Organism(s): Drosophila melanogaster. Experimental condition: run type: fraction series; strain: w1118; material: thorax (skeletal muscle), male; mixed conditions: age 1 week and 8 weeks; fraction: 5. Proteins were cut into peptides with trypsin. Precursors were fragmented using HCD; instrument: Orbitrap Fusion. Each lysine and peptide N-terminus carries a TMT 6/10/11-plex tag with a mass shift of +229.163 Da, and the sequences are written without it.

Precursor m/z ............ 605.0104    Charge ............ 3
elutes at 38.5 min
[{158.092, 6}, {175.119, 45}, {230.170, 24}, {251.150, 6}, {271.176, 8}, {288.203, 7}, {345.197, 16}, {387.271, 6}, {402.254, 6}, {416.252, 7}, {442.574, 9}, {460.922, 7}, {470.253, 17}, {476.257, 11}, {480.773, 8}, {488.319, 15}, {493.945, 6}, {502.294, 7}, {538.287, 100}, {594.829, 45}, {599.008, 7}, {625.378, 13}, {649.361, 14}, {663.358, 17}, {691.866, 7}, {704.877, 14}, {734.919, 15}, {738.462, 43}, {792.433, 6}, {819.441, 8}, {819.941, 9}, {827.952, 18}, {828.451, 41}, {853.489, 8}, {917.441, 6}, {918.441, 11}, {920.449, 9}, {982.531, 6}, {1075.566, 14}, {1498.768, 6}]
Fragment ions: y(1) +R at 175.119, y(2) +L at 288.203, y(3) +V at 387.271, y(4) +T at 488.319, y(5) +H at 625.378, y(6) +L at 738.462, y(7) +D at 853.489, y(8) +E at 982.531, y(10)++ +KE at 734.919, b(1) +D at 345.197, b(3)++ +KE at 416.252, b(4)++ +E at 480.773, b(5) +D at 1075.566, b(5)++ at 538.287, b(6)++ +L at 594.829, b(7)++ +H at 663.358, y(1)-NH3 at 158.092, y(2)-NH3 at 271.176, b(8)-H2O++ at 704.877, precursor-H2O+++ at 599.008, int(LH) at 251.150, intact tag at 230.170
Top hit: DKEEDLHTVLR
Estimated confidence: very strong, 99%
Also possible: n/a
Explained intensity: 69%
Cleavages seen: 9 of 10
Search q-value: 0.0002
Neutral mass: 1812.009 Da
Residues the ladder does not order: K2-E3